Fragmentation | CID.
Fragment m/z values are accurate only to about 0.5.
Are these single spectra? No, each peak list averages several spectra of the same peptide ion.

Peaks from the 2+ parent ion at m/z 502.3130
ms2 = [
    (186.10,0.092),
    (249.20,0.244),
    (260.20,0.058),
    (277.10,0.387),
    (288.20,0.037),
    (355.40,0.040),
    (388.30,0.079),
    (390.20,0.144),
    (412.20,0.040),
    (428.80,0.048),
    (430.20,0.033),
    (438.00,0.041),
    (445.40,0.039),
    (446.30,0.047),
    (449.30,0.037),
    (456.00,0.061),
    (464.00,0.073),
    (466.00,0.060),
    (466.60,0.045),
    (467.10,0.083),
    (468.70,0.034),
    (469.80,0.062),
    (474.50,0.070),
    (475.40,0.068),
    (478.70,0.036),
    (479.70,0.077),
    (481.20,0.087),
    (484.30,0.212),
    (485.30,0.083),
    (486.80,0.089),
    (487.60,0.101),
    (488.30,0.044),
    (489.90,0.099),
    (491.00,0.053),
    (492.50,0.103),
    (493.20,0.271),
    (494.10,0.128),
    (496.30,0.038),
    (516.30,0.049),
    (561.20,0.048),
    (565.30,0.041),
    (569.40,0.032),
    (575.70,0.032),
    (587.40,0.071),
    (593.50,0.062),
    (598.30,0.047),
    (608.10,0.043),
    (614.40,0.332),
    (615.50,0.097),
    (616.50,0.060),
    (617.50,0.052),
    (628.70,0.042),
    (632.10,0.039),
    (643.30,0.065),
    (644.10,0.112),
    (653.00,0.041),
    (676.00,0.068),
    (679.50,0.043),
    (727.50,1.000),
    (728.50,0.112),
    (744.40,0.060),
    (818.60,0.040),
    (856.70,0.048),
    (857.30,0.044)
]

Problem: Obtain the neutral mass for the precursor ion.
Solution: The value is 1002.611 Da, the product of (m/z − 1.00728) and 2.

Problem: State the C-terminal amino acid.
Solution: Lysine (K).

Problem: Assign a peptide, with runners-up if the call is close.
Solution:
- FEILLQLK (0.99)

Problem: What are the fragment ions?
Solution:
ion	m/z
y2 +LK	260.20
y3 +Q	388.30
y5 +LL	614.40
y6 +I	727.50
b2 +FE	277.10
b3 +I	390.20
b6 +LLQ	744.40
y4-NH3	484.30
b5-H2O	598.30
a2	249.20
p-H2O²⁺	493.20
y5+i	615.50
y6+i	728.50

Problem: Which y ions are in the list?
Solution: y2, y3, y5 and y6.